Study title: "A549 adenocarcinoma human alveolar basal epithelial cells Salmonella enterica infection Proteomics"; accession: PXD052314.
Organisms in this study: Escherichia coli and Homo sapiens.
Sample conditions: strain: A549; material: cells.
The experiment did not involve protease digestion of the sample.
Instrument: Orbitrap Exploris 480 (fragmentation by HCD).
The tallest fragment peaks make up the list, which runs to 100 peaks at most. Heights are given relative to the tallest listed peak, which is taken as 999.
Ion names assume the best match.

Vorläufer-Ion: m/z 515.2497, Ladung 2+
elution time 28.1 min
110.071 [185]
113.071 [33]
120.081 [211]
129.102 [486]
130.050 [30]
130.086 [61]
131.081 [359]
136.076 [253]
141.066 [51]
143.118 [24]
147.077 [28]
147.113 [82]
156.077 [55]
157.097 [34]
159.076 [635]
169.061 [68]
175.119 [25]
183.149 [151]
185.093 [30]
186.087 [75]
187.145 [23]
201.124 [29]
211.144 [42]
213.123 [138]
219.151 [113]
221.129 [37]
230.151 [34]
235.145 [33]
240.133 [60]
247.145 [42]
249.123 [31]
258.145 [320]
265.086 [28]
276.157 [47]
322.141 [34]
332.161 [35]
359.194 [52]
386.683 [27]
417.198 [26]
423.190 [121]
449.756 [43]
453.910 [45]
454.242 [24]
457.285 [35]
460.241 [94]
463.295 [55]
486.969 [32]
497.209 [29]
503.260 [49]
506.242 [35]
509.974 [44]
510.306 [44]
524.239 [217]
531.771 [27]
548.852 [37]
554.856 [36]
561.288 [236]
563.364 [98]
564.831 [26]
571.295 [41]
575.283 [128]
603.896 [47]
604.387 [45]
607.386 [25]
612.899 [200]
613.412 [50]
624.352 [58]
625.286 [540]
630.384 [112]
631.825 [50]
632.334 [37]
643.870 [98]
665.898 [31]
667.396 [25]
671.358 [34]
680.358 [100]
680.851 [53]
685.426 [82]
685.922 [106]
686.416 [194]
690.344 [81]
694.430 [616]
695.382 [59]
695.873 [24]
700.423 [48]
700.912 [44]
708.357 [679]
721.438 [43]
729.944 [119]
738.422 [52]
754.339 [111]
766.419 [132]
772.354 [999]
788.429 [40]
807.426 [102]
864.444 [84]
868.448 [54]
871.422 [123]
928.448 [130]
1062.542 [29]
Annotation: {"772.354": "y6", "708.357": "y6-CH4SO", "159.076": "b2", "625.286": "y5", "129.102": "y1-H2O", "131.081": "a2", "258.145": "b3", "561.288": "y5-CH4SO", "524.239": "y4", "120.081": "Imm-F", "928.448": "y8", "871.422": "y7", "423.190": "y3", "754.339": "b7", "807.426": "y7-CH4SO", "460.241": "y4-CH4SO", "864.444": "y8-CH4SO", "147.113": "y1", "690.344": "b7-CH4SO", "130.086": "y1-NH3", "240.133": "b3-H2O", "359.194": "y3-CH4SO", "141.066": "b2-H2O", "276.157": "y2", "506.242": "p-H2O++", "230.151": "a3", "497.209": "internal FTTM(+15.99)", "386.683": "y6++"}
Call: TGVFTTM(+15.99)EK
ID confidence: 99%
Calculated monoisotopic mass: 1028.4848 Da
Order not fixed by the main ion series: none